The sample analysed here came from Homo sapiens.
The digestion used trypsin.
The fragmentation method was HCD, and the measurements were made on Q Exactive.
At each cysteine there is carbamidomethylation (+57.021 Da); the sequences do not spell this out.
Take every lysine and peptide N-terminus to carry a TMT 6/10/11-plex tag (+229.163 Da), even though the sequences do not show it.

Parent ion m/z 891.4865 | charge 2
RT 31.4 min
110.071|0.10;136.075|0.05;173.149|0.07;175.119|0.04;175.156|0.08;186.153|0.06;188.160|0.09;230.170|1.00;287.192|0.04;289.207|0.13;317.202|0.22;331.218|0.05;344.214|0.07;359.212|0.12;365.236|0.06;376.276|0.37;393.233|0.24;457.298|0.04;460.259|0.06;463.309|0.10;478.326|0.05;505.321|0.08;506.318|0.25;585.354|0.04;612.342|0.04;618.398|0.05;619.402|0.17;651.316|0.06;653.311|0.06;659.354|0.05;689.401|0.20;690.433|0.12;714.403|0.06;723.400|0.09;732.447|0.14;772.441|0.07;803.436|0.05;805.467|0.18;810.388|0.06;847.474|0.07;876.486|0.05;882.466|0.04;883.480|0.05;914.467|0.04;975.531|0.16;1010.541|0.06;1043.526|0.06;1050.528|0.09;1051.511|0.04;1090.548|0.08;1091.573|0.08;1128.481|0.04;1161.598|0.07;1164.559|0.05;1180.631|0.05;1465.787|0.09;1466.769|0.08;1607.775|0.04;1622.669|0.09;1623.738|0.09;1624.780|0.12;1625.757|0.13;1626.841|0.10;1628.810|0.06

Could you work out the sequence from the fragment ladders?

The 2+ precursor ion, m/z 891.4865, has neutral mass 1780.958 Da.

Stepping through the y ions from the C-terminus, beginning from water plus a proton (19.018):
y1 376.276: +357.258 = K(+229.16)
y2 505.321: +129.045 = E
y3 618.398: +113.077 = L/I
y4 732.447: +114.049 = N
y5 847.474: +115.027 = D
y6 1010.541: +163.067 = Y
y8 1180.631: +170.090 = maybe A + V, or G + L/I; order not shown
Step from the last y ion to MH+: 601.33 = maybe W + W, after taking off the terminal +229.16

The b series is read from the N-terminus and starts from a proton (1.007):
b1 317.202: +316.195 = S with the terminal +229.16
b 659.354: +342.152 = a stretch that the mass alone does not identify
b 772.441: +113.087 = L/I
b 1050.528: +278.087 = maybe D + Y, or M + M(+15.99); order not shown
b 1164.559: +114.031 = N
How far from the last b ion to MH+ minus water? 599.40 = a stretch that the mass alone does not identify

Between the cleavages of b 317.202 and y 1180.631, by the precursor mass: 285.14 = maybe E + R, or V + W; order not shown
Between the cleavages of b 659.354 and y 1180.631, by the precursor mass: 57.01 = G

Sequence with mass gaps: S{285.14}GLYDNLEK. L is written for L/I.

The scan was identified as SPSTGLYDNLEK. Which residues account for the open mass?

Gap 285.14 -> PST (285.132)
The whole peptide comes to 1780.961 Da, against 1780.958 measured.

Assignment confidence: 99%
Matched peaks:
ion	m/z
Y immonium	136.075
whole tag	230.170
a1	289.207
b1	317.202
y1	376.276
y2	505.321
y3	618.398
b5	659.354
y4	732.447
b6	772.441
y5	847.474
precursor-H2O++	882.466
y6	1010.541
b8	1050.528
b9	1164.559
y8	1180.631
y11	1465.787